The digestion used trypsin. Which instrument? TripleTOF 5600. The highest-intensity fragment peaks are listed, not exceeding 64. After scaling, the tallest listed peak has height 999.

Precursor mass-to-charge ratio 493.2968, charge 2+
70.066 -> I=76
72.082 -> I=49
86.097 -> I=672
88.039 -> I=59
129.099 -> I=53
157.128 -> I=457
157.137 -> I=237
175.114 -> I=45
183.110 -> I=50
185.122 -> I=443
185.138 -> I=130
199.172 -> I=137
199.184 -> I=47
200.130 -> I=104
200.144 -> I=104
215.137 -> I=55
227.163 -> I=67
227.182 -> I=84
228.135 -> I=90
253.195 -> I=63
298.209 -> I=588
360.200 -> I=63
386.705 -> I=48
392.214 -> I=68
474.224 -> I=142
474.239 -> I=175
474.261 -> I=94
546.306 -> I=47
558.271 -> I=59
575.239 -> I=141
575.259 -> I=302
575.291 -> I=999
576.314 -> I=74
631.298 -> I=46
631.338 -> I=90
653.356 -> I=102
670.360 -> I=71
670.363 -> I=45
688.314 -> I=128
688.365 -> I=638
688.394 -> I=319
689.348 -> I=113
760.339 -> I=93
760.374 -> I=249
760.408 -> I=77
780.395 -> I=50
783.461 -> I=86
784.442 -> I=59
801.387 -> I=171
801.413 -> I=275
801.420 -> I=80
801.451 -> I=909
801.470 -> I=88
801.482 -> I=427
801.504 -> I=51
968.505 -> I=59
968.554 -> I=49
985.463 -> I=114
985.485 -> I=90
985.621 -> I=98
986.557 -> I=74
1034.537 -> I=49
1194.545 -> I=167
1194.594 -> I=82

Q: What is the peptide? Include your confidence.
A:
#1 AILLTNGQR [very high]

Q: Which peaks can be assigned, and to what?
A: 86.097 -> imm. L/I, 157.137 -> a2, 175.114 -> y1, 185.122 -> b2, 215.137 -> internal LT, 298.209 -> b3, 360.200 -> y3, 392.214 -> y7-18^2+, 474.239 -> y4, 558.271 -> y5-17, 575.291 -> y5, 670.363 -> y6-18, 688.365 -> y6, 783.461 -> y7-18, 784.442 -> y7-17, 801.451 -> y7